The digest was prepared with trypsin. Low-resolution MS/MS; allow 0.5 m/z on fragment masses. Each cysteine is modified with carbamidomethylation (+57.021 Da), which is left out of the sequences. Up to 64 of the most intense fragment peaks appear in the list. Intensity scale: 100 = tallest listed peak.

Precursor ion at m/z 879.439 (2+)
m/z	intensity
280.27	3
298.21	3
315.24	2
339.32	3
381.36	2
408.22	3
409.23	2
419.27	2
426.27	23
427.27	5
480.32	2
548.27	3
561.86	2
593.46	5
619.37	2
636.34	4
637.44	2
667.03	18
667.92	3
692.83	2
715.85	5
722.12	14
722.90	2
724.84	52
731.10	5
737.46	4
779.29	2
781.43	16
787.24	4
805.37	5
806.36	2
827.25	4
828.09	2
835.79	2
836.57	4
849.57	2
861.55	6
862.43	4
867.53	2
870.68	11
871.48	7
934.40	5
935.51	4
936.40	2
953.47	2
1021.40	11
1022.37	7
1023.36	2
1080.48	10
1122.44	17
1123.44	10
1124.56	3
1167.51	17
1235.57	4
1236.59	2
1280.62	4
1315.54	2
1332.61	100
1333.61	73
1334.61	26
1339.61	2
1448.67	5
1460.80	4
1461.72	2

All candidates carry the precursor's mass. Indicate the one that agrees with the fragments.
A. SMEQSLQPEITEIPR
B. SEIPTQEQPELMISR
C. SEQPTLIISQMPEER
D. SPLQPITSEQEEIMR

Answer: D

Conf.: 0.99
Explained peaks: 280.27 (b3-H2O), 298.21 (b3), 408.22 (b4-H2O), 419.27 (y3), 426.27 (b4), 427.27 (b4 13C), 548.27 (y4), 619.37 (b6-NH3), 636.34 (b6), 637.44 (b6 13C), 667.03 (y11²⁺), 722.12 (y12-H2O²⁺), 737.46 (b7), 805.37 (y6), 870.68 (precursor-H2O²⁺), 934.40 (y7), 953.47 (b9), 1021.40 (y8), 1022.37 (y8 13C), 1122.44 (y9), 1123.44 (y9 13C), 1235.57 (y10), 1236.59 (y10 13C), 1332.61 (y11), 1333.61 (y11 13C), 1339.61 (b12), 1460.80 (y12), 1461.72 (y12 13C)